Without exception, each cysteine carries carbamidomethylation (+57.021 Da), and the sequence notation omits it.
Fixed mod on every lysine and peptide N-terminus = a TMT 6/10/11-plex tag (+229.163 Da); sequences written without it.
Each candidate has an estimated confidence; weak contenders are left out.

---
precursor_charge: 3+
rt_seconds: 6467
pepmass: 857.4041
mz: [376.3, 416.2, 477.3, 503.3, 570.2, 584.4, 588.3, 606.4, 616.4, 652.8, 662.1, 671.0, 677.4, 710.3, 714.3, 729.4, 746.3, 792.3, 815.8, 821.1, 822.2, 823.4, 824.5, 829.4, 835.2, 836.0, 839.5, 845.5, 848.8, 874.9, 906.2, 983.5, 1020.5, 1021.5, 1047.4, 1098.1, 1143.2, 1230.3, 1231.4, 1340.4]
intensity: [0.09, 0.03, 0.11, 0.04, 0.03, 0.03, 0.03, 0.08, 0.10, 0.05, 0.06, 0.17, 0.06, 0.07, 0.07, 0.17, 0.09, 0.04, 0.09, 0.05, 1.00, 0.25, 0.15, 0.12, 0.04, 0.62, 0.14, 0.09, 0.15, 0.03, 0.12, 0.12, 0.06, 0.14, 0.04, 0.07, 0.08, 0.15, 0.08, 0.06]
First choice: TTMFICCSPSSYNDAETK, near certain
Modified residues: only the fixed ones
Formula: C103[13C]8H174N24[15N]2O37S3
Precursor mass error: +0.0 ppm
Intensity explained: 27%
Backbone bonds with an ion: 10 of 17
Source protein: Kinesin heavy chain isoform 5A (KIF5A, Q12840)
Residues: 298-315
Taxon: Homo sapiens
Precursor neutral mass: 2569.190 Da
Fragment ions: 671.0 [y10++], 1230.3 [b8+], 983.5 [b6+], 906.2 [y6+], 477.3 [y2+], 376.3 [y1+], 606.4 [y3+], 1231.4 [b8+ iso1], 1098.1 [b17++], 710.3 [b4+], 714.3 [y11++], 677.4 [y4+], 1340.4 [y10+], 792.3 [y5+], 1047.4 [b16++], 588.3 [y3-H2O+]

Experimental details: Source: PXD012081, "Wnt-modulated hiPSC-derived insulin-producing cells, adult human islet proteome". Species: Homo sapiens. The sample: run type: fraction series; material: hiPSC-derived pancreatic endocrine cells and adult pancreatic islets (mixed in TMT pool); extract: basic pH reversed-phase peptide fraction. The enzyme used for digestion was trypsin. Acquired on Orbitrap Fusion with CID. The fragment scans are low resolution (about ±0.5 m/z).